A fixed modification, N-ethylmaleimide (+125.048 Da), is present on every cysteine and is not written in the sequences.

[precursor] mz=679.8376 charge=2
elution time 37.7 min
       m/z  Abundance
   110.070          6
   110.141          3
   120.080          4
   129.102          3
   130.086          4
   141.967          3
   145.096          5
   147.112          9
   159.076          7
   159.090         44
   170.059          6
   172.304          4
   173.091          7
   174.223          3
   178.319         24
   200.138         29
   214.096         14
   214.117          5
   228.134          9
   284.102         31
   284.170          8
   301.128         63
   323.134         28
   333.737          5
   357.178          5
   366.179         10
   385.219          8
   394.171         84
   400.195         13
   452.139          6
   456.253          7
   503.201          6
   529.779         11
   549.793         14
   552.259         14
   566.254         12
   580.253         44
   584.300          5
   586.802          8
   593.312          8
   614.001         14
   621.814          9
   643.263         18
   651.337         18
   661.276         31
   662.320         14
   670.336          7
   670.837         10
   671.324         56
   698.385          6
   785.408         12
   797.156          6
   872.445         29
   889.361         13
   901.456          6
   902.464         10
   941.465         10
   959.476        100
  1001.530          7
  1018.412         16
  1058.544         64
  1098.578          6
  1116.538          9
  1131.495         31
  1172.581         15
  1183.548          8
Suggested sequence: WNVSSSELATHK
Certainty: 99%
Elemental formula: C59H91N17O20
Theoretical neutral mass: 1357.6626 Da
Matched intensity: 48%
Ions assigned: 959.476 (y9); 1058.544 (y10); 301.128 (b2); 671.324 (parent-NH3++); 159.090 (imm(W)); 284.102 (b2-NH3); 872.445 (y8); 1172.581 (y11); 400.195 (b3); 785.408 (y7); 529.779 (y10++); 670.837 (parent-H2O++); 941.465 (y9-H2O); 147.112 (y1); 284.170 (y2); 586.802 (y11++); 385.219 (y3); 456.253 (y4); 173.091 (int AT); 698.385 (y6); 110.070 (imm(H)); 214.117 (int NV); 145.096 (int AT-CO); 130.086 (y1-NH3); 129.102 (y1-H2O)

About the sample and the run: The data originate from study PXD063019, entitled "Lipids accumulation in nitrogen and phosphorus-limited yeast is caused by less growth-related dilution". Species in the dataset: Yarrowia lipolytica and Rhodotorula toruloides. Sample conditions: strain: IFO0880; material: cells; method: label-free data-dependent acquisition, Orbitrap Fusion Lumos. Digestion: trypsin. MS/MS fragmentation: HCD.